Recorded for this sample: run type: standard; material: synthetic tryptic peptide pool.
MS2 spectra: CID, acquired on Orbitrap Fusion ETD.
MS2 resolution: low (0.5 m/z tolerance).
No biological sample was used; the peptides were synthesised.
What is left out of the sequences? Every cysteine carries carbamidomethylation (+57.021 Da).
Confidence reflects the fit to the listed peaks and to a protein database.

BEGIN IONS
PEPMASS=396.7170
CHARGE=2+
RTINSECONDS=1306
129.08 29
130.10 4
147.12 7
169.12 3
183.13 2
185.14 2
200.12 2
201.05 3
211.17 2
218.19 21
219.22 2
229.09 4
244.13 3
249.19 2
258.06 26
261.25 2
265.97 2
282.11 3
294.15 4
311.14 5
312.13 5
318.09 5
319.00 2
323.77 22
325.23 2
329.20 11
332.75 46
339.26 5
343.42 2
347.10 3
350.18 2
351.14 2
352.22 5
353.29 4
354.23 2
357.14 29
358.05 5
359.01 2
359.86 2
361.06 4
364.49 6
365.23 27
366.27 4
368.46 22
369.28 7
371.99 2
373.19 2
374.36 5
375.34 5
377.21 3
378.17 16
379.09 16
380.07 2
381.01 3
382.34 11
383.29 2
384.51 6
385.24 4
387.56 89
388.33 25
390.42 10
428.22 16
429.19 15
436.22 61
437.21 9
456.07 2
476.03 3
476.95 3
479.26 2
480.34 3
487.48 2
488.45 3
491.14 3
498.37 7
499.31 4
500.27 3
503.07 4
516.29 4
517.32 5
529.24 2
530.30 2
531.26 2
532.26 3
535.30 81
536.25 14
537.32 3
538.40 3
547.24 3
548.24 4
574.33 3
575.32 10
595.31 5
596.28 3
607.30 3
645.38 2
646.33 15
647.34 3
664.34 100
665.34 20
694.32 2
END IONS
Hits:
* GAEVAFAK 99%
Elemental formula: C36H57N9O11; Calculated mass: 791.4178 Da; Error: +2.1 ppm; Explained intensity: 65%; Observed mass: 791.419 Da; Termini: one end was not made by the enzyme; Stretches of unproven order: none
Peak labels: 129.08 -> b2 | 147.12 -> y1 | 218.19 -> y2 | 258.06 -> b3 | 329.20 -> a4 | 332.75 -> y6(2+) | 357.14 -> b4 | 358.05 -> b4 isotope | 365.23 -> y3 | 366.27 -> y3 isotope | 368.46 -> y7(2+) | 387.56 -> parent-H2O(2+) | 428.22 -> b5 | 436.22 -> y4 | 437.21 -> y4 isotope | 535.30 -> y5 | 536.25 -> y5 isotope | 575.32 -> b6 | 646.33 -> b7 | 664.34 -> y6 | 665.34 -> y6 isotope